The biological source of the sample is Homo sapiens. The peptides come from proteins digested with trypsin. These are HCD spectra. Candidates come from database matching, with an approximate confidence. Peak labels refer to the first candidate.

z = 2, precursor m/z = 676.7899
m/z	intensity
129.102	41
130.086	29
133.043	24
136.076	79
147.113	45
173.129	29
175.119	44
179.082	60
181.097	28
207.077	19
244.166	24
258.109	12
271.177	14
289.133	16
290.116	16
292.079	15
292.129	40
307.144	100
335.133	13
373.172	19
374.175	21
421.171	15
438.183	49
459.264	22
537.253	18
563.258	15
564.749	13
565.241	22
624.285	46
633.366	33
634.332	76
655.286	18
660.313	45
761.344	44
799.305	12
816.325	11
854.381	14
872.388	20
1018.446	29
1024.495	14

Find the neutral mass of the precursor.
Evaluating 2 × (m/z − 1.00728) gives 1351.565 Da.

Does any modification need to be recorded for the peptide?
Yep: carbamylation on the N-terminus and carbamidomethylation on C9.

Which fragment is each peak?
147.11: y1 +K, 307.14: y2 +C(cam), 438.18: y3 +M, 537.25: y4 +V, 624.29: y5 +S, 761.34: y6 +H, 1018.45: y8 +EQ, 207.08: b1 +(carb)-Y, 335.13: b2 +Q, 816.33: b6, 129.10: y1-H2O, 130.09: y1-NH3, 289.13: y2-H2O, 290.12: y2-NH3, 564.75: y9-H2O^2+, 565.24: y9-NH3^2+, 799.31: b6-NH3, 179.08: a1, 258.11: int(QE), 292.08: int(MC(cam)), 133.04: C(cam) immonium, 136.08: Y immonium

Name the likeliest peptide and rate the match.
(carb)-YQEQHSVMC(cam)K (near certain, 99%)

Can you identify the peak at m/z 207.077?
The ion b1 gives the peak at m/z 207.077; it corresponds to the first residue (Y), charge 1+.